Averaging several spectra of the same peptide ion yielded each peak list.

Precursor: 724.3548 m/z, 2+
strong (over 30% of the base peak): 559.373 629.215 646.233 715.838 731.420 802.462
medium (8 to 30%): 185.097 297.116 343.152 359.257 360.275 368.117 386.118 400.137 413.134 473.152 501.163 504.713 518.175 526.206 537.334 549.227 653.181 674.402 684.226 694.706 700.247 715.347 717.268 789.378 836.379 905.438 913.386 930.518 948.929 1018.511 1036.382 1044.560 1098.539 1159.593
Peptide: SGGSDNQAGDSLVLK (99%)
Mods: none
Molecular formula: C58H98N18O25
Matched intensity: 65%
Backbone bonds with an ion: 8 of 14
Fragment annotation:
y3	359.257
y5	559.373
y6	674.402
y7	731.420
y8	802.462
y9	930.518
y10	1044.560
y11	1159.593
b6	518.175
b7	646.233
b8	717.268
b5-H2O	386.118
b6-NH3	501.163
b7-NH3	629.215
b8-NH3	700.247
prec-H2O^2	715.347
prec-NH3^2	715.838

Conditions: The specimen is from Zea mays. Precursors were fragmented using CID.